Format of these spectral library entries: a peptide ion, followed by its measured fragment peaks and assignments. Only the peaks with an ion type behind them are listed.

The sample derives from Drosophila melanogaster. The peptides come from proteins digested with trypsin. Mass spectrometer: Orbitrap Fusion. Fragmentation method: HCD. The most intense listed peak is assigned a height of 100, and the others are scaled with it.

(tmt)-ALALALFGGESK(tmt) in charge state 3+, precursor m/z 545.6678
120.081 76 immonium F
230.169 15 tag ion
301.208 10 b1
376.275 19 y1
463.307 19 y2
485.328 35 b3
598.412 43 b4
649.370 16 y4
669.449 100 b5
706.392 35 y5
782.531 25 b6
Confidence: almost certain

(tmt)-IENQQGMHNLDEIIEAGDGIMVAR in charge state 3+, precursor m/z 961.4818
110.071 100 immonium H
175.119 29 y1
230.169 52 tag ion
252.108 23 HN internal
343.254 12 b1
472.296 11 b2
584.292 24 b8^2
586.339 10 b3
641.313 42 b9^2
646.370 61 y6
714.398 16 b4
746.857 11 b11-17^2
755.368 42 b11^2
818.421 14 y8
819.892 22 b12^2
842.457 17 b5
889.454 24 y9
899.476 45 b6
1002.524 21 a7
1018.496 33 y10
1030.518 52 b7
1131.578 31 y11
1244.663 15 y12
1373.703 12 y13
Confidence: almost certain

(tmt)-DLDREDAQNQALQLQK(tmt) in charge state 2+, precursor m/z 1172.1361
230.170 100 tag ion
345.196 21 b1
376.275 75 y1
504.333 48 y2
573.306 26 b3
617.417 47 y3
707.840 21 b10^2
728.448 15 y4-17
743.359 34 b11^2
745.477 23 y4
799.899 20 b12^2
858.450 13 b5
858.558 26 y5
863.930 35 b13^2
885.985 49 y13^2
929.594 16 y6
956.449 18 b6-17
973.478 73 b6
991.525 12 y15-17^2
1000.040 74 y15^2
1163.621 59 precursor-17^2
1370.793 37 y10
1570.803 21 a12
1598.797 16 b12
1698.849 12 a13
1726.848 13 b13
Confidence: almost certain